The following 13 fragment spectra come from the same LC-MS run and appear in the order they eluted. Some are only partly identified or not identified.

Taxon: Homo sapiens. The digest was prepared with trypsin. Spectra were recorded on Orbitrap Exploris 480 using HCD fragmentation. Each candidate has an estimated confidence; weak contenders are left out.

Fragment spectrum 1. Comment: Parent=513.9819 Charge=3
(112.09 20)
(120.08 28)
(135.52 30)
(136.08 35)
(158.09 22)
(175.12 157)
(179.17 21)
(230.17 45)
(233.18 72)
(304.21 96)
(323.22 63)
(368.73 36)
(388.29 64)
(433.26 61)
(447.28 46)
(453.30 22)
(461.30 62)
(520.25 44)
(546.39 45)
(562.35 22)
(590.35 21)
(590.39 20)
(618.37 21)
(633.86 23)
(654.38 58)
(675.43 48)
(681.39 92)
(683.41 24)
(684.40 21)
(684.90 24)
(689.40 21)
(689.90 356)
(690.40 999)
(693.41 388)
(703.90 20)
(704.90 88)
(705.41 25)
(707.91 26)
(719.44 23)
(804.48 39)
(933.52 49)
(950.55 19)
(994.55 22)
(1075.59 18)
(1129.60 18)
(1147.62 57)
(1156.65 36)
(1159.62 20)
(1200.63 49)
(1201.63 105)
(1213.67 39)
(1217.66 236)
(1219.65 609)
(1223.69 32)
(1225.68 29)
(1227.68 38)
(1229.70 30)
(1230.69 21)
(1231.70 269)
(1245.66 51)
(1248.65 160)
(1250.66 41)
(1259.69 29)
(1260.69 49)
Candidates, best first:
* IK[+304.2071]EEEK[+304.2071]R, 80%
* other, 20%
Precursor neutral mass: 1538.924 Da
Ion assignments: 112.09 (immonium R-NH3); 158.09 (y1-NH3); 175.12 (y1); 304.21 (y2(2+)); 368.73 (y3(2+)); 433.26 (y4(2+)); 546.39 (b2); 590.39 (y2-NH3); 675.43 (b3); 683.41 (b6(2+)); 705.41 (y6-NH3(2+)); 719.44 (y3-NH3); 804.48 (b4); 933.52 (b5); 994.55 (y5)

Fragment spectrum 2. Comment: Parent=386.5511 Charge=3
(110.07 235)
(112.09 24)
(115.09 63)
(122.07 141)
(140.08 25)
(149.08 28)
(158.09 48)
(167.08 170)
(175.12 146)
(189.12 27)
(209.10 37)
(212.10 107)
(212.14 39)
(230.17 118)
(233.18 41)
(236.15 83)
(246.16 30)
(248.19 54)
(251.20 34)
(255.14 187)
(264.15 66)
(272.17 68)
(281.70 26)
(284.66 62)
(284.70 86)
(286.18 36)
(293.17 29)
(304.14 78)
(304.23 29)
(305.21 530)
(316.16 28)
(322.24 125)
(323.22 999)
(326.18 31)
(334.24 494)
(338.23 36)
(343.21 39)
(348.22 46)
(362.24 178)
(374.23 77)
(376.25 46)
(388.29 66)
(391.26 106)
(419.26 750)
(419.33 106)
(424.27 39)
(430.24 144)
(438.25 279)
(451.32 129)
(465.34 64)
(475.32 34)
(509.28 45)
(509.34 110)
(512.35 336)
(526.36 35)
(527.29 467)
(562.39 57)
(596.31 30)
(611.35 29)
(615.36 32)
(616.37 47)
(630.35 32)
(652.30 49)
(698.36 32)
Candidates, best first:
* [+304.2071]-NPNPSAPR via the M+1 peak, 99%
Modifications: a TMTpro tag on the N-terminus | Intensity explained: 35% | Bonds covered: 6 of 7 | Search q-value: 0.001 | Protein match: Alpha-2-antiplasmin (SERPINF2, P08697) | Precursor neutral mass: 1156.631 Da (M+1 peak)
Ion assignments: 112.09 (immonium R-NH3); 158.09 (y1-NH3); 175.12 (y1); 255.14 (y2-NH3); 264.15 (y5(2+)); 272.17 (y2); 305.21 (intact tag); 326.18 (y3-NH3); 343.21 (y3); 391.26 (a1); 419.26 (b1); 430.24 (y4); 509.28 (y5-H2O); 527.29 (y5); 630.35 (b3)

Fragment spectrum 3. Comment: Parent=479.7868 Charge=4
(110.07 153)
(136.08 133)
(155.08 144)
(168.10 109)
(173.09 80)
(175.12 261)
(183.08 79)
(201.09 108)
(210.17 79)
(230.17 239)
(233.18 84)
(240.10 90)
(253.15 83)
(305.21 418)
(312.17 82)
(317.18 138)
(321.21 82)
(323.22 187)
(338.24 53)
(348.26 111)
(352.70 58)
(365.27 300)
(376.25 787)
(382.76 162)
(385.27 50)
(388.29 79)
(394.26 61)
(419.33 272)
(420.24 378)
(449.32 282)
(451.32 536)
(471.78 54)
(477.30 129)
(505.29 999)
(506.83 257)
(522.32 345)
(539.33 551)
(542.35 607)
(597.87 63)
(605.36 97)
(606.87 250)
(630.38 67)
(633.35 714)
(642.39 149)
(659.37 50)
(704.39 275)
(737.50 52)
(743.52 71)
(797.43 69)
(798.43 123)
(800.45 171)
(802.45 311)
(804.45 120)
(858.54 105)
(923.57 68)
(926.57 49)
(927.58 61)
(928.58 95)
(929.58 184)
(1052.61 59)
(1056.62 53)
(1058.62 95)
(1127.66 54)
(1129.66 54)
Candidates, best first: no confident match
Precursor neutral mass: 1915.118 Da

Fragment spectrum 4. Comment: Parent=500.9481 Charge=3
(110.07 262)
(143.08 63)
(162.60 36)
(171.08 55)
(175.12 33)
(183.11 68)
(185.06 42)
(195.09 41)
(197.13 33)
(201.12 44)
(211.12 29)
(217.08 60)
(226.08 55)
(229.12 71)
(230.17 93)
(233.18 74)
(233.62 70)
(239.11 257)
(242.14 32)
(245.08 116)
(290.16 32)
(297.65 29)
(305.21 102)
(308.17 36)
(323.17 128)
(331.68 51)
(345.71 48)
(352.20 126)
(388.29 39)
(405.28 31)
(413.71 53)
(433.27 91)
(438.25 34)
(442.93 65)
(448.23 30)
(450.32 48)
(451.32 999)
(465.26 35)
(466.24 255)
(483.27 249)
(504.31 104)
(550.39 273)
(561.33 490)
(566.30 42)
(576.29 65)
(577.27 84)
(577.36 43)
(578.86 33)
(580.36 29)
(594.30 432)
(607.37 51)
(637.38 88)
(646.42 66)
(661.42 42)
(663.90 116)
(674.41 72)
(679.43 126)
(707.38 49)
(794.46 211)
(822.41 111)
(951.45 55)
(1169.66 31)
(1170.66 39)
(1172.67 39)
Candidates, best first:
* HTLNQIDEVK[+304.2071], 99%
Modifications: a TMTpro tag on K10 | Intensity explained: 59% | Bonds covered: 8 of 9 | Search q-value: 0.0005 | Protein match: Alpha-2-HS-glycoprotein (AHSG, P02765) | Precursor neutral mass: 1499.822 Da
Ion assignments: 110.07 (immonium H); 201.12 (internal ID-CO); 211.12 (a2); 217.08 (internal DE-CO); 229.12 (internal ID); 233.62 (b4(2+)); 239.11 (b2); 245.08 (internal DE); 297.65 (b5(2+)); 305.21 (intact tag); 352.20 (b3); 438.25 (a4); 448.23 (b4-H2O); 451.32 (y1); 466.24 (b4); 550.39 (y2); 566.30 (a5); 576.29 (b5-H2O); 577.27 (b5-NH3); 594.30 (b5); 661.42 (y3-H2O); 679.43 (y3); 707.38 (b6); 794.46 (y4); 822.41 (b7); 951.45 (b8)

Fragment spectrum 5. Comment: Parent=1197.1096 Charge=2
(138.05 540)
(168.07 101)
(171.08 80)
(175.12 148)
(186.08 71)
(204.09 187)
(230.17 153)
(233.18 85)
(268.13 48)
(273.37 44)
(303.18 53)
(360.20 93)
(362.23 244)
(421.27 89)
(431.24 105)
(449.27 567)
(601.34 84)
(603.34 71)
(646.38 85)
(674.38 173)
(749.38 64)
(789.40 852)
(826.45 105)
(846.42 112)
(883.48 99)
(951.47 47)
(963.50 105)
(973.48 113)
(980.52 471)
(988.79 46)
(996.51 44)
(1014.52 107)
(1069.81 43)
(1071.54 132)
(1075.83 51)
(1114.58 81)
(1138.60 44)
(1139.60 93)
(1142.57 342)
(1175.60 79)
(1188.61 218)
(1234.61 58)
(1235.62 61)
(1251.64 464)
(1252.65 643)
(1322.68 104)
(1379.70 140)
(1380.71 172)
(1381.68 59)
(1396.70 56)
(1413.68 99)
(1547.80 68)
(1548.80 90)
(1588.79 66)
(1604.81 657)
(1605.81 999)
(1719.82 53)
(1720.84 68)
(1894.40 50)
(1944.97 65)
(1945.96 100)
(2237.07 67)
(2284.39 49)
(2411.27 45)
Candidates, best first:
* [+304.2071]-GSPGADGPAGAP[+15.9949]GTPGPQGIAGQR, 90%
Modifications: a TMTpro tag on the N-terminus and oxidation on P12 | Intensity explained: 77% | Bonds covered: 18 of 23 | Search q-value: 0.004 | Protein match: Collagen alpha-1(I) chain (COL1A1, P02452) | Precursor neutral mass: 2392.205 Da
Ion assignments: 171.08 (internal P[+15.9949]G); 175.12 (y1); 303.18 (y2); 360.20 (y3); 362.23 (b1); 421.27 (a2); 431.24 (y4); 449.27 (b2); 601.34 (y6); 603.34 (b4); 646.38 (a5); 674.38 (b5); 789.40 (b6); 826.45 (y8); 846.42 (b7); 883.48 (y9); 963.50 (y10-NH3); 980.52 (y10); 996.51 (b9-H2O); 1014.52 (b9); 1071.54 (b10); 1114.58 (a11); 1138.60 (y12); 1142.57 (b11); 1234.61 (y13-NH3); 1235.62 (y13-NH3 iso1); 1251.64 (y13); 1252.65 (y13 iso1); 1322.68 (y14); 1379.70 (y15); 1380.71 (y15 iso1); 1413.68 (b14); 1547.80 (y17); 1548.80 (y17 iso1); 1604.81 (y18); 1605.81 (y18 iso1); 1719.82 (y19); 1720.84 (y19 iso1); 1945.96 (b20-NH3)

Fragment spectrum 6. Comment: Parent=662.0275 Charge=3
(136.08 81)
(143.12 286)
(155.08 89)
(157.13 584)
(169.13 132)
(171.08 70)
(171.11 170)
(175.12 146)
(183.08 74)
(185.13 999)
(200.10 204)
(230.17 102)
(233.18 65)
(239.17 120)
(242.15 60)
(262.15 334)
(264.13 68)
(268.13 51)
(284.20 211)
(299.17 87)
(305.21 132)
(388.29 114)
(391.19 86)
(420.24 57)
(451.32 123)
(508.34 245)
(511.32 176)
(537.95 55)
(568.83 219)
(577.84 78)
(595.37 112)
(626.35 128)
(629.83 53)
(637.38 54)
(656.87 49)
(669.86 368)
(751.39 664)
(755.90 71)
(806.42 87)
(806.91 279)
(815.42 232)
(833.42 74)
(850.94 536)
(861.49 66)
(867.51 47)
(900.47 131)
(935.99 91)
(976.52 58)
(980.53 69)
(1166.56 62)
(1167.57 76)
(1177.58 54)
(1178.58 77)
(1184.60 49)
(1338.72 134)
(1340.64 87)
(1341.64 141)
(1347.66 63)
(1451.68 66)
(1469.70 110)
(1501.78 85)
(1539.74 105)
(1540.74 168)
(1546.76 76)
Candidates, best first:
* IAVAQYSDDVK[+304.2071]VESR, 99%
Modifications: a TMTpro tag on K11 | Intensity explained: 67% | Bonds covered: 12 of 14 | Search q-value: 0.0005 | Protein match: Collagen alpha-3(VI) chain (COL6A3, P12111) | Precursor neutral mass: 1983.061 Da
Ion assignments: 136.08 (immonium Y); 143.12 (internal AV-CO); 157.13 (a2); 171.11 (internal AV); 175.12 (y1); 185.13 (b2); 200.10 (internal AQ); 242.15 (internal AVA); 262.15 (y2); 284.20 (b3); 299.17 (internal VAQ); 305.21 (intact tag); 391.19 (y3); 511.32 (y6(2+)); 568.83 (y7(2+)); 626.35 (y8(2+)); 669.86 (y9(2+)); 751.39 (y10(2+)); 806.42 (y11-H2O(2+)); 806.91 (y11-NH3(2+)); 815.42 (y11(2+)); 850.94 (y12(2+)); 900.47 (y13(2+)); 935.99 (y14(2+)); 1338.72 (y9); 1501.78 (y10)

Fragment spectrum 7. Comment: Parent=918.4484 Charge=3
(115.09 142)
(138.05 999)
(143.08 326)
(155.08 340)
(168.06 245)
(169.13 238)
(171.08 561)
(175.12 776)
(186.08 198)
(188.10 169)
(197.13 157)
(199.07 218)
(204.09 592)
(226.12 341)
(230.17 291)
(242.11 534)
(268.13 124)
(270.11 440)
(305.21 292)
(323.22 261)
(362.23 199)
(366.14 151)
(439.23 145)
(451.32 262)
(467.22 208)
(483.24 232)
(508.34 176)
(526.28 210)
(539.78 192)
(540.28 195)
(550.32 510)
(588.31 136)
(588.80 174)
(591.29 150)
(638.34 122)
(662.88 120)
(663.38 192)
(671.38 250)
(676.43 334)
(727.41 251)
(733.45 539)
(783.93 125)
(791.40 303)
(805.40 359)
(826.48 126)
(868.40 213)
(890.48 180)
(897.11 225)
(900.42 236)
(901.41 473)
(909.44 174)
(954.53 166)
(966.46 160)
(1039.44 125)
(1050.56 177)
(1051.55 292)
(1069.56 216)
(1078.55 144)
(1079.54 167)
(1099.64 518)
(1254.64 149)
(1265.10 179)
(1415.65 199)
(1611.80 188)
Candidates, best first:
* [+304.2071]-RQ[+0.9840]EC[+57.0215]SIPVC[+57.0215]GQDQVTVAM[+15.9949]TPR, 70%
* [+304.2071]-RQ[+0.9840]EC[+57.0215]SIPVC[+57.0215]GQDQVTVAMTP[+15.9949]R, 10%
* other, 20%
Protein match: Prothrombin (F2, P00734) | Precursor neutral mass: 2752.323 Da
Ion assignments, assuming the first: 175.12 (y1); 305.21 (intact tag); 540.28 (b6(2+)); 588.80 (b7(2+)); 591.29 (y5); 638.34 (b8(2+)); 727.41 (y7-CH4SO); 791.40 (y7); 826.48 (y8-CH4SO); 868.40 (b12(2+)); 890.48 (y8); 897.11 (precursor-CH4SO(3+)); 954.53 (y9-CH4SO); 966.46 (b5); 1051.55 (a6); 1069.56 (y10-CH4SO); 1079.54 (b6); 1254.64 (y12-CH4SO)

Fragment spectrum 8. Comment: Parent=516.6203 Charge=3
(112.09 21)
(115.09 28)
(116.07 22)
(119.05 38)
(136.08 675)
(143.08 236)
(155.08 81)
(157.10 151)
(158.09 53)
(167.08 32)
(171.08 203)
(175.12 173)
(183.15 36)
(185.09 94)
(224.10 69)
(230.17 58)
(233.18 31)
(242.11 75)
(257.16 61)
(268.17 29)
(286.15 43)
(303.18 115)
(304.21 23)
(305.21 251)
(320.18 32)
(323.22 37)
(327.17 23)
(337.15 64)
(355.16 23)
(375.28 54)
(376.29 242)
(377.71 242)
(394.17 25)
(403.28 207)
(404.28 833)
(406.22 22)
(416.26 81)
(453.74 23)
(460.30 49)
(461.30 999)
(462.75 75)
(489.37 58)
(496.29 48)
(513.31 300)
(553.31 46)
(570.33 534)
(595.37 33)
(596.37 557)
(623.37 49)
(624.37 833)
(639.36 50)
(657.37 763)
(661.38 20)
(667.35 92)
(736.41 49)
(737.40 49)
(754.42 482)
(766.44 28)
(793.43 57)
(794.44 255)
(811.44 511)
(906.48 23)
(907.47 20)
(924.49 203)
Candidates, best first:
* [+304.2071]-VGYP[+15.9949]GPSGPLGAR, 90%
Modifications: a TMTpro tag on the N-terminus and oxidation on P4 | Intensity explained: 91% | Bonds covered: 11 of 12 | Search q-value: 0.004 | Protein match: Complement C1q subcomponent subunit A (C1QA, P02745) | Precursor neutral mass: 1546.839 Da
Ion assignments: 112.09 (immonium R-NH3); 136.08 (immonium Y); 143.08 (internal P[+15.9949]G-CO); 155.08 (internal GP); 157.10 (internal PS-CO); 158.09 (y1-NH3); 167.08 (internal PS-H2O); 171.08 (internal P[+15.9949]G); 175.12 (y1); 185.09 (internal PS); 224.10 (internal GPS-H2O); 242.11 (internal GPS); 257.16 (y5(2+)); 268.17 (internal GPL); 286.15 (y3-NH3); 303.18 (y3); 305.21 (intact tag); 320.18 (y7-H2O(2+)); 355.16 (internal P[+15.9949]GPS); 376.29 (a1); 377.71 (y8(2+)); 404.28 (b1); 406.22 (y9(2+)); 416.26 (y4); 453.74 (y10-H2O(2+)); 461.30 (b2); 462.75 (y10(2+)); 496.29 (y5-NH3); 513.31 (y5); 553.31 (y6-NH3); 570.33 (y6); 596.37 (a3); 624.37 (b3); 639.36 (y7-H2O); 657.37 (y7); 736.41 (y8-H2O); 754.42 (y8); 766.44 (a5); 793.43 (y9-H2O); 794.44 (b5); 811.44 (y9); 906.48 (y10-H2O); 907.47 (y10-NH3); 924.49 (y10)

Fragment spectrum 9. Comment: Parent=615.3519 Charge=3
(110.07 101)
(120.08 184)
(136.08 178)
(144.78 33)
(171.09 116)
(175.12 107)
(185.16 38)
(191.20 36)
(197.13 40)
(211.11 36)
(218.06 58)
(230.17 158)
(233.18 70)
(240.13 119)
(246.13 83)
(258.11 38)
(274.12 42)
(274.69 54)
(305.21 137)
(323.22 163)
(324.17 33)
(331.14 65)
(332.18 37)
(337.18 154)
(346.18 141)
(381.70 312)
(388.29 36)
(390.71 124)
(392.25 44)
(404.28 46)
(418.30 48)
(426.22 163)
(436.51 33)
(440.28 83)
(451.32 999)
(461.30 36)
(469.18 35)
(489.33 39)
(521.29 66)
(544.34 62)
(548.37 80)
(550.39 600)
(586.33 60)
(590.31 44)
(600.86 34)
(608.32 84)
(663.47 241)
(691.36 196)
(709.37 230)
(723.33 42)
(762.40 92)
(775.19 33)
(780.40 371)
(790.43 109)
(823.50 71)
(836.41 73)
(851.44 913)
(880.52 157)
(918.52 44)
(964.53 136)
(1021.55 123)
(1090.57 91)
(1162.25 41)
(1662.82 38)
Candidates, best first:
* [+304.2071]-SESTAALGC[+57.0215]LVK[+304.2071], 99%
Modifications: a TMTpro tag on the N-terminus, carbamidomethylation on C9 and a TMTpro tag on K12 | Intensity explained: 58% | Bonds covered: 11 of 11 | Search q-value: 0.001 | Precursor neutral mass: 1843.034 Da
Ion assignments: 218.06 (internal GC[+57.0215]); 246.13 (internal C[+57.0215]L-CO); 274.12 (internal C[+57.0215]L); 305.21 (intact tag); 331.14 (internal LGC[+57.0215]); 392.25 (b1); 451.32 (y1); 521.29 (b2); 550.39 (y2); 590.31 (b3-H2O); 608.32 (b3); 663.47 (y3); 691.36 (b4-H2O); 709.37 (b4); 762.40 (b5-H2O); 780.40 (b5); 823.50 (y4); 851.44 (b6); 880.52 (y5); 964.53 (b7); 1021.55 (b8)

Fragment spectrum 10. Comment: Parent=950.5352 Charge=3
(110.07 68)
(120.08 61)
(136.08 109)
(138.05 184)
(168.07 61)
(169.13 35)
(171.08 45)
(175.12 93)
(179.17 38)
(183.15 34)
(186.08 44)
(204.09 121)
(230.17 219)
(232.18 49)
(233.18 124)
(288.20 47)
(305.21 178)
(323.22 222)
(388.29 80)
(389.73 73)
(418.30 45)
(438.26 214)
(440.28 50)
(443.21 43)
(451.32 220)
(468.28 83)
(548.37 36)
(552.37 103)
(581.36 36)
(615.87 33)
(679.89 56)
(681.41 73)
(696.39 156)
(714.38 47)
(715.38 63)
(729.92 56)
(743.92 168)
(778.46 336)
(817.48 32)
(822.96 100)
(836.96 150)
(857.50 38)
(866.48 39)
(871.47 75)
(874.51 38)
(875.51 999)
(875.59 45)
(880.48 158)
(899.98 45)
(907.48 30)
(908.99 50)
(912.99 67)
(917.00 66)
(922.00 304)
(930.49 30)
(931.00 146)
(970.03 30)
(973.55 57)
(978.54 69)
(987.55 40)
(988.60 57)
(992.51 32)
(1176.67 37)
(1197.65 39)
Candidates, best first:
* [+304.2071]-YLDK[+304.2071]TEQWSTLPPETK[+304.2071] via the M+1 peak, 99%
Modifications: a TMTpro tag on the N-terminus, a TMTpro tag on K4 and a TMTpro tag on K16 | Intensity explained: 61% | Bonds covered: 13 of 15 | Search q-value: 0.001 | Precursor neutral mass: 2848.584 Da (M+1 peak)
Ion assignments: 136.08 (immonium Y); 305.21 (intact tag); 389.73 (y4(2+)); 438.26 (y5(2+)); 440.28 (a1); 451.32 (y1); 468.28 (b1); 552.37 (y2); 581.36 (b2); 679.89 (b6(2+)); 681.41 (y3); 696.39 (b3); 743.92 (b7(2+)); 778.46 (y4); 836.96 (b8(2+)); 857.50 (y5-H2O); 871.47 (b9-H2O(2+)); 875.51 (y5); 880.48 (b9(2+)); 922.00 (b10-H2O(2+)); 931.00 (b10(2+)); 978.54 (b11-H2O(2+)); 987.55 (b11(2+)); 988.60 (y6); 1176.67 (y8)

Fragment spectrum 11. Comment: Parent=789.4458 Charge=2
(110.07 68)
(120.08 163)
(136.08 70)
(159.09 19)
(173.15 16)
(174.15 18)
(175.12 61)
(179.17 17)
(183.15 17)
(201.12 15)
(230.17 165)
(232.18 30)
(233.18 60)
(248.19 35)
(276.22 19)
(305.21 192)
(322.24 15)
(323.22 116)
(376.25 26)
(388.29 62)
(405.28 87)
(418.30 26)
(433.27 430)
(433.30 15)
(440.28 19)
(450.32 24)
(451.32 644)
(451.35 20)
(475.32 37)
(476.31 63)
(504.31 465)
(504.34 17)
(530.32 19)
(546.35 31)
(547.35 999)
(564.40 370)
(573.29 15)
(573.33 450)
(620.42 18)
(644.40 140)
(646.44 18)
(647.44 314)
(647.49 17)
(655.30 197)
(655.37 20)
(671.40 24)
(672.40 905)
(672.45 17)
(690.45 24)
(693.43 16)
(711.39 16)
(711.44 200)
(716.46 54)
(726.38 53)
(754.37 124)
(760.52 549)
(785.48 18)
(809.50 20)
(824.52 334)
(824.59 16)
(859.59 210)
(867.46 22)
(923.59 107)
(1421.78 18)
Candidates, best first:
* [+304.2071]-QAC[+47.9847]VLM[+15.9949]IK[+304.2071], 90%
Modifications: a TMTpro tag on the N-terminus, trioxidation on C3, oxidation on M6 and a TMTpro tag on K8 | Intensity explained: 52% | Bonds covered: 7 of 7 | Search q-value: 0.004 | Protein match: Myosin-9 (MYH9, P35579) | Precursor neutral mass: 1576.877 Da
Ion assignments: 305.21 (intact tag); 405.28 (a1); 433.27 (b1); 451.32 (y1); 476.31 (a2); 504.31 (b2); 564.40 (y2); 647.44 (y3-CH4SO); 655.30 (b3); 693.43 (y3-H2O); 711.44 (y3); 726.38 (a4); 754.37 (b4); 760.52 (y4-CH4SO); 824.52 (y4); 859.59 (y5-CH4SO); 867.46 (b5); 923.59 (y5)

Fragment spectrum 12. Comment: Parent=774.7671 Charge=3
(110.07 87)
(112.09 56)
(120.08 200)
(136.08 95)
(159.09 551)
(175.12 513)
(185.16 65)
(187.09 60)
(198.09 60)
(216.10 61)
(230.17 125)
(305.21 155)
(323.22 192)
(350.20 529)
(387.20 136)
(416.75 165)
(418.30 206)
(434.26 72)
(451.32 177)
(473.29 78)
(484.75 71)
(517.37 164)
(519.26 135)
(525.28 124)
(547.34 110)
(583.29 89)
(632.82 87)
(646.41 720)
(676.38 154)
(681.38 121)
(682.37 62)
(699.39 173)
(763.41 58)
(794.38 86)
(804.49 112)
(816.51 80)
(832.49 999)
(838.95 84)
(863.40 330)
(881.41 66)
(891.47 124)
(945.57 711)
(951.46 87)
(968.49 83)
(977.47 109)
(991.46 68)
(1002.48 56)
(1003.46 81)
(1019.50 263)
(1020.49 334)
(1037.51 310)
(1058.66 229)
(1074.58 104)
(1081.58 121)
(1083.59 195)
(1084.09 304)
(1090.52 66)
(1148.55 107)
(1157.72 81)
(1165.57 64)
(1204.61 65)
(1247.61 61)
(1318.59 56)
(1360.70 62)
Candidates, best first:
* [+304.2071]-ELVGREMGVDVHFPK[+304.2071] via the M+1 peak, 25%
* other, 75%
Precursor neutral mass: 2321.279 Da (M+1 peak)
Ion assignments: 110.07 (immonium H); 112.09 (immonium R-NH3); 120.08 (immonium F); 305.21 (intact tag); 416.75 (y4(2+)); 434.26 (b1); 451.32 (y1); 547.34 (b2); 646.41 (b3)

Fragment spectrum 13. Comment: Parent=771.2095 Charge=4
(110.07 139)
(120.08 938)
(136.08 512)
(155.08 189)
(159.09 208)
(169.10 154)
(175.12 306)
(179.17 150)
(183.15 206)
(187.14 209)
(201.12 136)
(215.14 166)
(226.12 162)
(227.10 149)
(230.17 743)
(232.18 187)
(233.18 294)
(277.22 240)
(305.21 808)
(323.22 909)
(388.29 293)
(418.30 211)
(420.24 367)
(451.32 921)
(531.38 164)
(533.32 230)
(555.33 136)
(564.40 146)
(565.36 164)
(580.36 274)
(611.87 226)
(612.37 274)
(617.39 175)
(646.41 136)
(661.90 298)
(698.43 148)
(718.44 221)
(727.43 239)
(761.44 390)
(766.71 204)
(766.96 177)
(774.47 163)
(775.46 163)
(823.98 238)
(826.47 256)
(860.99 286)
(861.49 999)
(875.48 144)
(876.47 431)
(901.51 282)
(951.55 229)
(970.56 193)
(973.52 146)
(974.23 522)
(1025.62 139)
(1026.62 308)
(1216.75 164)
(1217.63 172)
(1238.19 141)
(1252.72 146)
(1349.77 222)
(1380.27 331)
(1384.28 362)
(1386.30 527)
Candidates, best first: no confident match
Precursor neutral mass: 3080.809 Da